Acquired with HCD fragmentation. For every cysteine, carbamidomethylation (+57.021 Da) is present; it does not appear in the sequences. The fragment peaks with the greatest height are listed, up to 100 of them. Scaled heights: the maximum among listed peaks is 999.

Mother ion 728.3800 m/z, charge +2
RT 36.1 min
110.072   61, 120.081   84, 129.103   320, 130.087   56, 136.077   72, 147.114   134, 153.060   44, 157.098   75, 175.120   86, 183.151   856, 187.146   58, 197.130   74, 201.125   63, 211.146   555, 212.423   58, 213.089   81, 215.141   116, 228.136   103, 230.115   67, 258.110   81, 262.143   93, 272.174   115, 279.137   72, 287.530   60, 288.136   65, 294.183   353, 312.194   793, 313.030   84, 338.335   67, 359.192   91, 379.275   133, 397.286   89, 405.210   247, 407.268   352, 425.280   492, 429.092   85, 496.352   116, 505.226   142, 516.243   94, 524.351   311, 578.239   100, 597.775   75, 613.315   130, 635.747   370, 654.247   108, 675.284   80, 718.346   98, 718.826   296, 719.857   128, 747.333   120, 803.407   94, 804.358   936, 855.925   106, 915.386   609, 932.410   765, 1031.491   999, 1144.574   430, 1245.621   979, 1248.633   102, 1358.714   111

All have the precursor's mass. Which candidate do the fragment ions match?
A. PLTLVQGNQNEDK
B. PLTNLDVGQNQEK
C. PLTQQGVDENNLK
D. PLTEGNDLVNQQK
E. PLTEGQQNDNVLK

Final answer: A, PLTLVQGNQNEDK.

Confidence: very strong
Identified fragments: y(1)-H2O = 129.103 | y(1)-NH3 = 130.087 | y(1) = 147.114 | a(2) = 183.151 | int(LT-CO) = 187.146 | int(LT-H2O) = 197.130 | b(2) = 211.146 | int(LT) = 215.141 | int(VQ) = 228.136 | y(2) = 262.143 | b(3)-H2O = 294.183 | b(3) = 312.194 | a(4) = 397.286 | b(4)-H2O = 407.268 | b(4) = 425.280 | a(5) = 496.352 | y(4) = 505.226 | y(9)²⁺ = 516.243 | b(5) = 524.351 | precursor-NH3²⁺ = 719.857 | y(6) = 747.333 | y(7) = 804.358 | y(8)-NH3 = 915.386 | y(8) = 932.410 | y(9) = 1031.491 | y(10) = 1144.574 | y(11) = 1245.621 | y(12) = 1358.714